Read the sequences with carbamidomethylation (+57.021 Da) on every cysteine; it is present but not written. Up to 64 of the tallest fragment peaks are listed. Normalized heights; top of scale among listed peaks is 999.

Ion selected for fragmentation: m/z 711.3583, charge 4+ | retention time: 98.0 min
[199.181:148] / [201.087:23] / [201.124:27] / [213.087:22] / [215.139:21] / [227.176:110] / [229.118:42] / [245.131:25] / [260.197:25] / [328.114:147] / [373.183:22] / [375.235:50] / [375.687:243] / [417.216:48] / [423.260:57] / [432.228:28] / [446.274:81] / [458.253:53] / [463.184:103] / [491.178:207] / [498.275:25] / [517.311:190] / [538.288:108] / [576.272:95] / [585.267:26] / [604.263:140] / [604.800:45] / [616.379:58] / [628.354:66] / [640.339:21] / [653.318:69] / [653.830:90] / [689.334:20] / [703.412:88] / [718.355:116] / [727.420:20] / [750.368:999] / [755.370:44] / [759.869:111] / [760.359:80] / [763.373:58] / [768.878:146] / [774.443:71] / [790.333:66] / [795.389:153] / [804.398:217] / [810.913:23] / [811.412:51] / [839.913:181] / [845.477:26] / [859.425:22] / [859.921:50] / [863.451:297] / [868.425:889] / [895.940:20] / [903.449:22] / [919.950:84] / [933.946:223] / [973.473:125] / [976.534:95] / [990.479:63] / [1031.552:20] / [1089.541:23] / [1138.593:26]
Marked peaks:
* 260.197 = y2
* 423.260 = y3
* 538.288 = y4
* 653.318 = y5
* 750.368 = y6
* 375.687 = y6^2
* 863.451 = y7
* 432.228 = y7^2
* 976.534 = y8
* 373.183 = b3
* 585.267 = b5
* 755.370 = b7
* 973.473 = b9
* 653.830 = b12^2
* 718.355 = b13^2
* 768.878 = b14^2
* 804.398 = b15^2
* 839.913 = b16^2
* 868.425 = b17^2
* 933.946 = b18^2
* 990.479 = b19^2
* 759.869 = b14-H2O^2
* 760.359 = b14-NH3^2
* 795.389 = b15-H2O^2
* 859.425 = b17-H2O^2
* 199.181 = int(IL-CO)
* 201.124 = int(VE-CO)
* 213.087 = int(PD)
* 227.176 = int(IL)
* 229.118 = int(VE)
* 245.131 = int(MI)
* 328.114 = int(PDD)
* 491.178 = int(PDDY)
* 604.263 = int(PDDYI)
Interpretation: DTRPDAVFAPHVETAAGMILPDDYIK, probability 99%
Mass error: +1.2 ppm
Share of listed intensity explained: 77%
Bond coverage: 17 of 25
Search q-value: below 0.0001
Observed mass: 2841.404 Da
Order taken from the database: D1-R3, P4-D5, A6-V7, F8-A9, P10-V12, I25-K26

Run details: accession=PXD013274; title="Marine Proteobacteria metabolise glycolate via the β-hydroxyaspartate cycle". The sample originates from Paracoccus denitrificans PD1222. The sample: strain: PD1222; material: cells; time: mid-exponential phase; extract: SDS lysate, tryptic peptides (SP3). Enzyme: trypsin. Tandem mass spectra were obtained on Q Exactive.